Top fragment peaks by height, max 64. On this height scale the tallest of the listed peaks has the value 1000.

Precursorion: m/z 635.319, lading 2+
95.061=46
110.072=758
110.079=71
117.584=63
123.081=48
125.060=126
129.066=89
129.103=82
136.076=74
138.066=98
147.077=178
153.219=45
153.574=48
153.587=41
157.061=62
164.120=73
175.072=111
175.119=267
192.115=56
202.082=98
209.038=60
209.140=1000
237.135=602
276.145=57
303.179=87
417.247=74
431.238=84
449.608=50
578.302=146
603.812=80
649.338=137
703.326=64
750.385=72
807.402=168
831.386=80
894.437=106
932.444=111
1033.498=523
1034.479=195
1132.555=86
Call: HVTTGAGNDLER
Probability: 0.90
Calculated monoisotopic mass: 1268.6109 Da; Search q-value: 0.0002; Protein: ATP-dependent zinc metalloprotease FtsH (ftsH, A0A0K2GB75); Residues: 484-495; Species: Nitrospira moscoviensis; Precursor neutral mass: 1268.623 Da; Stretches of unproven order: G5-A6, G7-D9, L10-E11
Fragment annotation: 110.072 imm H, 129.066 GA internal, 175.119 y1, 209.140 a2, 237.135 b2, 417.247 y3, 703.326 y6, 831.386 y8, 932.444 y9, 1033.498 y10, 1132.555 y11

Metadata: Source organism: Nitrospira moscoviensis. Sample details: strain: M-1; genome: NZ_CP011801.1; material: cells; medium: NOB mineral salts medium with nitrite; setting: membrane bioreactor, steady state; extract: membrane protein fraction (DDM solubilised). Digestion was done with trypsin. MS/MS acquired on Q Exactive.